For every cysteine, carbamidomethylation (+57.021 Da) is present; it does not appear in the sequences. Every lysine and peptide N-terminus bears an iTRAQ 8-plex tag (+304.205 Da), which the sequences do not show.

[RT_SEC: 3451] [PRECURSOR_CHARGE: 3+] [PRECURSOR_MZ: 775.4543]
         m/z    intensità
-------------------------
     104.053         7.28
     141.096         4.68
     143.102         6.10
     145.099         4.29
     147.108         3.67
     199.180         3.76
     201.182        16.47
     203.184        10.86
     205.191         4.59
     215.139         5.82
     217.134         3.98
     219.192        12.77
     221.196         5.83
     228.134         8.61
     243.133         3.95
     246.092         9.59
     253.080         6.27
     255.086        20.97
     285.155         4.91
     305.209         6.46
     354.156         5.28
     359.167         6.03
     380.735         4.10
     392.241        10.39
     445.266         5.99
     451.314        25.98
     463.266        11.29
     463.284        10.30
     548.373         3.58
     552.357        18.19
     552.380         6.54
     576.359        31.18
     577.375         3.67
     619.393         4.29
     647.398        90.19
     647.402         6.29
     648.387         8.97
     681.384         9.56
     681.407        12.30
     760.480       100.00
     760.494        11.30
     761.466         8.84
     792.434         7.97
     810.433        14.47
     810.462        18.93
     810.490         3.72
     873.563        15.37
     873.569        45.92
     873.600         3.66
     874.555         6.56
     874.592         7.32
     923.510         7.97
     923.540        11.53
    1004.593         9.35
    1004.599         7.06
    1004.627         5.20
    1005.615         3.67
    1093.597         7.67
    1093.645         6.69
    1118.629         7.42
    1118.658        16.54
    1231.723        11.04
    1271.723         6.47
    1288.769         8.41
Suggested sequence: SALAILMNLGLIEETK, probability 0.99
Mods: only the fixed ones
Chemical formula: C90[13C]14H182N24[15N]2O30S
Theoretical neutral mass: 2323.3646 Da
Bond coverage: 15 of 15
Measured neutral mass: 2323.341 Da
Stretches of unproven order: none
Labelled peaks: y1 at 451.314, y2 at 552.357, y3 at 681.407, y4 at 810.462, y5 at 923.540, y7 at 1093.645, b1 at 392.241, b2 at 463.284, b3 at 576.359, b4 at 647.402, b5 at 760.494, b6 at 873.569, b7 at 1004.599, b8 at 1118.658, b9 at 1231.723, b10 at 1288.769, y4-18 at 792.434, b2-18 at 445.266, b10-17 at 1271.723, a3 at 548.373, internal NLG at 285.155, immonium M at 104.053

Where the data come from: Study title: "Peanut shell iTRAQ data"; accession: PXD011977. Derived from Arachis hypogaea. The sample: run type: fraction series; material: shell; extract: high-pH reversed-phase peptide fraction; itraq channels: mixed treatment conditions. Peptides were produced with trypsin as the protease. Which instrument? TripleTOF 5600.